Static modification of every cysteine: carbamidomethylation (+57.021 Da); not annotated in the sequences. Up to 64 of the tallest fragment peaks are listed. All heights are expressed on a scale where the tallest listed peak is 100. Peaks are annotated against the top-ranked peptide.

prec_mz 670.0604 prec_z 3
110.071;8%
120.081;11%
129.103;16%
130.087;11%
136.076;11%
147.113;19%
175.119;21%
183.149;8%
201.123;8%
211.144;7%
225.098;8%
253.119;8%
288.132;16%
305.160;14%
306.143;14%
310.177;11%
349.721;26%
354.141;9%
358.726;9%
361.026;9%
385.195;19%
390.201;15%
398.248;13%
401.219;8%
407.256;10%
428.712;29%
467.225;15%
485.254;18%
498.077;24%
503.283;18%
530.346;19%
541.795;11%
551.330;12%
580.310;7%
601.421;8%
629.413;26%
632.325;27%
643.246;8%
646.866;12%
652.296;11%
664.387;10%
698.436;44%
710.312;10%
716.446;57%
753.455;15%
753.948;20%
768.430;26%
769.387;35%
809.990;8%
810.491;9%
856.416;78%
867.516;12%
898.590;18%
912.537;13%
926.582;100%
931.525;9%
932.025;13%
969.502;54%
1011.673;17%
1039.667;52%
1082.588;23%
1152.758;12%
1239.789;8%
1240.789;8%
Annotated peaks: 147.113 y1 +K, 390.201 y3 +NQ[Deamidated], 503.283 y4 +I, 632.325 y5 +E, 769.387 y6 +H, 385.195 y6 2+, 856.416 y7 +S, 428.712 y7 2+, 969.502 y8 +I, 485.254 y8 2+, 1082.588 y9 +I, 541.795 y9 2+, 646.866 y11 2+ +PL, 530.346 b4, 629.413 b5 +V, 716.446 b6 +S, 358.726 b6 2+, 407.256 b7 2+ +P, 926.582 b8 +L, 1039.667 b9 +I, 1152.758 b10 +I, 1239.789 b11 +S, 753.455 b13 2+ +HE, 809.990 b14 2+ +I, 931.525 b16 2+ +NQ[Deamidated], 129.103 y1-H2O, 130.087 y1-NH3, 698.436 b6-H2O, 349.721 b6-H2O 2+, 398.248 b7-H2O 2+, 601.421 a5, 898.590 a8, 1011.673 a9, 664.387 p-NH3 3+, 183.149 int. PL-CO, 201.123 int. IS, 211.144 int. PL, 225.098 int. SH, 354.141 int. SHE, 467.225 int. ISHE, 110.071 imm. H, 120.081 imm. F, 810.491 b14 2+ iso1, 932.025 b16 2+ iso1, 1240.789 b11 iso1
Call: RLFLVSPLIISHEINQ[Deamidated]K, 75%; RLFLVSPLIISHEIN[Deamidated]QK, 25%
The doubt is over which residue is modified.
Protein match: G protein-activated inward rectifier potassium channel 4 (KCNJ5, P48544) | Protein positions: 267-283 | Organism: Homo sapiens

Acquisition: Sample origin: Homo sapiens. Note that fragmentation was by HCD.